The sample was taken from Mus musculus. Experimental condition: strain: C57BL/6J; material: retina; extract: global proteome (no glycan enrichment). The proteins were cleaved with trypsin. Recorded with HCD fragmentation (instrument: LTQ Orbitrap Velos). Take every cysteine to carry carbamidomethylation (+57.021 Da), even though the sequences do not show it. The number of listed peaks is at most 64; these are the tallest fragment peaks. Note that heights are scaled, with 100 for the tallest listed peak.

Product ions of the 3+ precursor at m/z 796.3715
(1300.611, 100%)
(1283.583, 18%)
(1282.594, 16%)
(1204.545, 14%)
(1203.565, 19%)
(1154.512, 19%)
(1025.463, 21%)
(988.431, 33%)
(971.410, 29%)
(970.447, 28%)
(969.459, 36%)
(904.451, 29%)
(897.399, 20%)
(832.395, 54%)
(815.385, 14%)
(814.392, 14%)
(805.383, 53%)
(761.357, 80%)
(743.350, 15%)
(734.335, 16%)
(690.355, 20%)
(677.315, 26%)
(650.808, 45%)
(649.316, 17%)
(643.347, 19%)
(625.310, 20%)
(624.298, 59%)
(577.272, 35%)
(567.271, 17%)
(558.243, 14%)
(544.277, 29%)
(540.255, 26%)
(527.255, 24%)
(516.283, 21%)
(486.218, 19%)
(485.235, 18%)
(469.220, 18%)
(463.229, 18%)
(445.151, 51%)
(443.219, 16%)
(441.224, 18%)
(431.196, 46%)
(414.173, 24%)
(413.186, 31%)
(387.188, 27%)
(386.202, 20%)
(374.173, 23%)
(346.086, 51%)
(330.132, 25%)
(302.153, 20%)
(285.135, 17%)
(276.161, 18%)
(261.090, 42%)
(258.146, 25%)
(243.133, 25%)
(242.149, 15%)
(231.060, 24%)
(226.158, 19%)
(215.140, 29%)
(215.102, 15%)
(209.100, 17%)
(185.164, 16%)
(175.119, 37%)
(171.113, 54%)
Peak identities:
| m/z | ion |
|---|---|
| 171.113 | b1 |
| 215.102 | int. VD |
| 215.140 | int. EI-CO |
| 231.060 | int. DD |
| 243.133 | int. EI |
| 258.146 | y2-H2O |
| 261.090 | int. ME |
| 285.135 | int. FH |
| 302.153 | b2 |
| 330.132 | int. VDD |
| 346.086 | int. DDD |
| 374.173 | int. MEI |
| 386.202 | y3-H2O |
| 387.188 | y3-NH3 |
| 413.186 | b3-H2O |
| 414.173 | b3-NH3 |
| 431.196 | b3 |
| 469.220 | int. PSFH |
| 485.235 | y8++ |
| 516.283 | a4 |
| 527.255 | b4-NH3 |
| 540.255 | int. PSFHA |
| 544.277 | b4 |
| 567.271 | y4 |
| 624.298 | y5 |
| 643.347 | b5 |
| 650.808 | y11++ |
| 677.315 | int. PSFHAH |
| 743.350 | y6-H2O |
| 761.357 | y6 |
| 814.392 | y7-H2O |
| 832.395 | y7 |
| 969.459 | y8 |
| 970.447 | y17-NH3++ |
| 971.410 | b8-NH3 |
| 988.431 | b8 |
| 1203.565 | y10 |
| 1282.594 | y11-H2O |
| 1283.583 | y11-NH3 |
| 1300.611 | y11 |
Putative peptide: [+42.0106]-KMEIVDDDVPSFHAHGYQEK 0.90
Theoretical neutral mass: 2386.0900 Da | Precursor error: +1.1 ppm | Matched intensity: 70% | Backbone bonds with an ion: 13 of 19 | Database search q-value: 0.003 | Neutral mass: 2386.093 Da | Order not fixed by the main ion series: S11-F12, Y17-K20